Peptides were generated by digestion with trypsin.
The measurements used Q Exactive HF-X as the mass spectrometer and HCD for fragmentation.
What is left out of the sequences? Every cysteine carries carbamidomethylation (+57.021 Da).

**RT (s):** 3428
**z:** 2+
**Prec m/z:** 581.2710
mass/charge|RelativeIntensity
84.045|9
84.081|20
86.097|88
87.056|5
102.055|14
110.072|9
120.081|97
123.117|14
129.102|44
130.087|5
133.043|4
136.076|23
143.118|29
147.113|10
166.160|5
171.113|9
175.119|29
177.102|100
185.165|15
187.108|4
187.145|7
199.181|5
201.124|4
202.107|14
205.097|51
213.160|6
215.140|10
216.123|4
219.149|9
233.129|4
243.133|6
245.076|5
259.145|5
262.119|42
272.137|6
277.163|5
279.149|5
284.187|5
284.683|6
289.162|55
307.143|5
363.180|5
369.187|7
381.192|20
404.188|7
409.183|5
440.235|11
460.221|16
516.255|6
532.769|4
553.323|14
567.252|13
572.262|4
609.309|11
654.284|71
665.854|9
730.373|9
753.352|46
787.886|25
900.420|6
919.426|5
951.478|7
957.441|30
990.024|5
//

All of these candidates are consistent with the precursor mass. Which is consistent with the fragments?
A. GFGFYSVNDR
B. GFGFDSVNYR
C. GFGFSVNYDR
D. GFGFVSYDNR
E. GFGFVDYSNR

D
b and y ions matched in the spectrum: 8 for A, 7 for B, 8 for C, 11 for D and 9 for E.

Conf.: secure, 99%
Peak assignments: immonium N = 87.056, immonium F = 120.081, immonium Y = 136.076, y1 = 175.119, a2 = 177.102, VS internal = 187.108, b2 = 205.097, b3 = 262.119, y2-NH3 = 272.137, y2 = 289.162, a4 = 381.192, y3 = 404.188, b4 = 409.183, y4 = 567.252, p-H2O^2+ = 572.262, y5 = 654.284, y6 = 753.352, y7 = 900.420, y8 = 957.441